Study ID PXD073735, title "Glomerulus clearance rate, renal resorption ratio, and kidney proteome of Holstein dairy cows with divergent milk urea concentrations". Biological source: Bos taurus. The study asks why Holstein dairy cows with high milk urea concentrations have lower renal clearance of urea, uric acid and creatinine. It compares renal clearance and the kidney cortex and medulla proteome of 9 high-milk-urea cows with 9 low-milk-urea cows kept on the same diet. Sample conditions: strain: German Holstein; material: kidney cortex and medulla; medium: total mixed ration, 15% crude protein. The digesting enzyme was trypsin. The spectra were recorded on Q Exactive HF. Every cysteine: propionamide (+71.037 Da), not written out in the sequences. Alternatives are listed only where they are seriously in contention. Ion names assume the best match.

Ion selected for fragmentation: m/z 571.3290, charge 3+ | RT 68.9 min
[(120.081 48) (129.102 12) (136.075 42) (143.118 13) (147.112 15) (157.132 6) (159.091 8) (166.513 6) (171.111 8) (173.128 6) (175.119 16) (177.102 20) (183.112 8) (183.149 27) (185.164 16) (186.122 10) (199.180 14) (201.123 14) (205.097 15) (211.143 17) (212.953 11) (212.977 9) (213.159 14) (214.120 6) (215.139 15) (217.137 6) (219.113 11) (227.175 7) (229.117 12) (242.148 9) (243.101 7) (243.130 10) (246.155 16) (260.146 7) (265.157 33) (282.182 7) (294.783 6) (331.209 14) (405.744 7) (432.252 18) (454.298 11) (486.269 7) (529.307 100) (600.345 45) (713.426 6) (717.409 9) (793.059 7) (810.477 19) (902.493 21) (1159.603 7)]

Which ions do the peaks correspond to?
136.08 is Imm-Y, 173.13 is int(TV-CO), 175.12 is y1, 183.11 is int(TV-H2O), 183.15 is int(PL-CO), 185.16 is a2, 199.18 is int(LI-CO), 201.12 is int(TV), 211.14 is int(PL), 213.16 is b2, 227.18 is int(LI), 242.15 is int(IQ), 265.16 is y5++, 282.18 is int(PLA), 331.21 is y3, 405.74 is y8++, 432.25 is y4, 454.30 is b4, 529.31 is y5, 600.35 is y6, 713.43 is y7, 810.48 is y8, 902.49 is b8, 1159.60 is y11

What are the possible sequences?
VLIQVGYEPLAPTVGR
Probability: 99%